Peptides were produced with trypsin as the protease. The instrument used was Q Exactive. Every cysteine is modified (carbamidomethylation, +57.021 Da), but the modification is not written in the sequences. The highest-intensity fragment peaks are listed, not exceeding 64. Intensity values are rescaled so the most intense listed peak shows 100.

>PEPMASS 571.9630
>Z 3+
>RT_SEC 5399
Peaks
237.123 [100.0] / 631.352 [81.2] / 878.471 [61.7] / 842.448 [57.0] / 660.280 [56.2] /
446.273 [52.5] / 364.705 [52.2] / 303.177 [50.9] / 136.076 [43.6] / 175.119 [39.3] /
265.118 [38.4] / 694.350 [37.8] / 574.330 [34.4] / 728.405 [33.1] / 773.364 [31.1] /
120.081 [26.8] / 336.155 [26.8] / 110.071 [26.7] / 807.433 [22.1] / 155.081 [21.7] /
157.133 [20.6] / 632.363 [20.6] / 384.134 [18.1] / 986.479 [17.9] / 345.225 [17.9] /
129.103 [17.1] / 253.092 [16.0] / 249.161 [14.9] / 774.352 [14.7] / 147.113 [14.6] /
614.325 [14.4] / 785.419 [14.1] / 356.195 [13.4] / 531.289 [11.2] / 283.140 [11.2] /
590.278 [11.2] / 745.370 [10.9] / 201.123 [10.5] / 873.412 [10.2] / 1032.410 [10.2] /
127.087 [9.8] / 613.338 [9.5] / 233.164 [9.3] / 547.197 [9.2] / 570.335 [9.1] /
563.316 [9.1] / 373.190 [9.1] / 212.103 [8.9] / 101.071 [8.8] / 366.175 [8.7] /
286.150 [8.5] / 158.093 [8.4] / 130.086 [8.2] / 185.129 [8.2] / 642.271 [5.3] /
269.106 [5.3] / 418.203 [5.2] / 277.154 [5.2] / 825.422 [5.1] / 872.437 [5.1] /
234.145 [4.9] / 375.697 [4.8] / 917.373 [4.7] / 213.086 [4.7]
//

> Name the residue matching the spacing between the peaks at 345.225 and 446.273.
Here the gap is 101.048, a match for threonine (T) with its residue mass of 101.048.

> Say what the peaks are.
631.35 y6, 842.45 y9, 660.28 b5, 446.27 y4, 364.71 y7 2+, 136.08 immonium Y, 175.12 y1, 574.33 y5, 728.41 y7, 773.36 b6, 110.07 immonium H, 155.08 internal GP, 384.13 internal MHD, 986.48 b9, 345.23 y3, 253.09 internal HD, 249.16 a2, 614.33 y6-NH3, 785.42 y8, 356.20 y7-NH3 2+, 283.14 internal PGQ, 745.37 a6, 127.09 internal GP-CO, 613.34 y6-H2O, 547.20 internal YMHD, 212.10 internal GGP, 101.07 immonium Q, 366.18 internal HDI, 158.09 y1-NH3, 642.27 b5-H2O, 269.11 internal MH, 277.15 b2, 825.42 y9-NH3, 872.44 b7

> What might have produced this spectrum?
LYMHDIVGGPGQTAVR 99%

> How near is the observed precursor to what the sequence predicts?
Computed m/z 571.9629, giving +0.2 ppm error.

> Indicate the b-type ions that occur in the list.
b2, b5, b6, b7 and b9.